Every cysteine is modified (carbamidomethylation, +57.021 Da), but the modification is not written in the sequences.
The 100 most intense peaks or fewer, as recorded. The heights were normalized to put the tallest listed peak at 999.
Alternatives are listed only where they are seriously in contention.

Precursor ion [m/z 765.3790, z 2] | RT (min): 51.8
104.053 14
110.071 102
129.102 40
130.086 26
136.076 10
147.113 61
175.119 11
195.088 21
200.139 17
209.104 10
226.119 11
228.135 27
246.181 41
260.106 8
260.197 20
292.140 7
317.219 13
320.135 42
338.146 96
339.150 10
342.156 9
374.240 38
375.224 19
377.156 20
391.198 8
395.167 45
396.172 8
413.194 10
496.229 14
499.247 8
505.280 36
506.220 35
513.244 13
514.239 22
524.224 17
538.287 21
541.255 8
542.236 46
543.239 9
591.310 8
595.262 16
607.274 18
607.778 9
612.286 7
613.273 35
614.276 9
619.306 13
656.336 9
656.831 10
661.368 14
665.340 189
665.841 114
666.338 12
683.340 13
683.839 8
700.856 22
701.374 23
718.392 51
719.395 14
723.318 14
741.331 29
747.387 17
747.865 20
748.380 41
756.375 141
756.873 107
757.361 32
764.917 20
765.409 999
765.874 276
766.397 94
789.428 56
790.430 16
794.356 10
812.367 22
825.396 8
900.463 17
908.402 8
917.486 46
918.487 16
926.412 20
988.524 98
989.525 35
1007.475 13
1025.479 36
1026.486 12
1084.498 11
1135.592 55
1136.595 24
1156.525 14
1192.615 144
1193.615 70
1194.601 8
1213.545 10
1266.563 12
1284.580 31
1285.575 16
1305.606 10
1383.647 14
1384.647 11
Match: EAHGFAQAGGVMGAVK [very strong, 99%]
Elemental formula: C66H104N20O20S
Theoretical neutral mass: 1528.7456 Da
Bonds covered: 15 of 15
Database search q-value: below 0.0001
Observed mass: 1528.743 Da
Order not fixed by the main ion series: none
Assigned peaks: 104.053 Imm-M | 110.071 Imm-H | 129.102 y1-H2O | 130.086 y1-NH3 | 147.113 y1 | 195.088 internal HG | 209.104 internal AH | 228.135 internal GAV | 246.181 y2 | 260.106 internal MGA | 317.219 y3 | 320.135 b3-H2O | 338.146 b3 | 339.150 b3 13C | 342.156 internal HGF | 374.240 y4 | 377.156 b4-H2O | 395.167 b4 | 396.172 b4 13C | 413.194 internal AHGF | 505.280 y5 | 513.244 b11++ | 514.239 a5 | 524.224 b5-H2O | 542.236 b5 | 543.239 b5 13C | 595.262 b6-H2O | 607.274 b13++ | 607.778 b13++ 13C | 613.273 b6 | 614.276 b6 13C | 656.831 y14-NH3++ | 661.368 y7 | 665.340 y14++ | 665.841 y14++ 13C | 666.338 y14++ 13C2 | 700.856 y15++ | 718.392 y8 | 719.395 y8 13C | 723.318 b7-H2O | 741.331 b7 | 756.375 p-H2O++ | 756.873 p-H2O++ 13C | 789.428 y9 | 790.430 y9 13C | 794.356 b8-H2O | 812.367 b8 | 900.463 y10-NH3 | 908.402 b10-H2O | 917.486 y10 | 918.487 y10 13C | 926.412 b10 | 988.524 y11 | 989.525 y11 13C | 1007.475 b11-H2O | 1025.479 b11 | 1026.486 b11 13C | 1135.592 y12 | 1136.595 y12 13C | 1156.525 b12 | 1192.615 y13 | 1193.615 y13 13C | 1213.545 b13 | 1266.563 b14-H2O | 1284.580 b14 | 1285.575 b14 13C | 1383.647 b15 | 1384.647 b15 13C

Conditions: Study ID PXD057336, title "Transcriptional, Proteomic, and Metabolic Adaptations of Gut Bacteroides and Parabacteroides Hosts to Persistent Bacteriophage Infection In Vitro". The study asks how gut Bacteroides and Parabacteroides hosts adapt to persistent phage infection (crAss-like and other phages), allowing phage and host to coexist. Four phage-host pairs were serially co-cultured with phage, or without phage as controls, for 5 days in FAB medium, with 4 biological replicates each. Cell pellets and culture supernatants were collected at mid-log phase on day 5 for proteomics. Cleaved with trypsin. The mass spectrometer used was Orbitrap Exploris 480, with HCD as the fragmentation method.